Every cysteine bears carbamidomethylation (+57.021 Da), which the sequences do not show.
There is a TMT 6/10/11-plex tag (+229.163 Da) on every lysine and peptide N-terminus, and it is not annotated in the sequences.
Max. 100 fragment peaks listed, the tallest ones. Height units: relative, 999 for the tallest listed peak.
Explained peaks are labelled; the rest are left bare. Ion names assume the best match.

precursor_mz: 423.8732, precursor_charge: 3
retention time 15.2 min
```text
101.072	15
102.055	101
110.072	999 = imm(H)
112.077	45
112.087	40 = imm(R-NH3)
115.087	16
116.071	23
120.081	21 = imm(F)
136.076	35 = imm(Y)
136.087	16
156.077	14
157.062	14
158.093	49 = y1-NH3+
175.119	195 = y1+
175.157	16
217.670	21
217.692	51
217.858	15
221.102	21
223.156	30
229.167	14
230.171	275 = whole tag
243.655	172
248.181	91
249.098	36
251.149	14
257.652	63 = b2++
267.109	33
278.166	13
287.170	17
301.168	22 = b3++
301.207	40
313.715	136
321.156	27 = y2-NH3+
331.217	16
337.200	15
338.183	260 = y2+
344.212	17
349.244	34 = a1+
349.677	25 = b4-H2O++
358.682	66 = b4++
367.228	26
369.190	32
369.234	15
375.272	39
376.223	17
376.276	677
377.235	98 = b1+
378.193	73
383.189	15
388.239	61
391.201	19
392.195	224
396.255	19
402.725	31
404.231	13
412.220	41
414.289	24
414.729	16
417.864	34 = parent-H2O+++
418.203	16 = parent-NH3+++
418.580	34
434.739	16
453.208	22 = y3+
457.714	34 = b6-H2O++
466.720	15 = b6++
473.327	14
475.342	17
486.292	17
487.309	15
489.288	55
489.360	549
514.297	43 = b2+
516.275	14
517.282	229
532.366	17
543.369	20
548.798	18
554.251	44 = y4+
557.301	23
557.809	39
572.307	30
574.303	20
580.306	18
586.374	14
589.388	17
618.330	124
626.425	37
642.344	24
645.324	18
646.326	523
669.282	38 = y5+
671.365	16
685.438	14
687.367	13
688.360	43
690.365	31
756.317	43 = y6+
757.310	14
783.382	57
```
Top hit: FHSDTDYR [firm, 99%]
Formula: C53[13C]4H81N14[15N]O18 | Error: -0.9 ppm | Bond coverage: 7 of 7 | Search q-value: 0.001 | Peptide ends: one end was not made by the enzyme

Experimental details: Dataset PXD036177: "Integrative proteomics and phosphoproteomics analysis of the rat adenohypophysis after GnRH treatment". Biological source: Rattus norvegicus. Enzyme: trypsin. Setup: Q Exactive HF, HCD.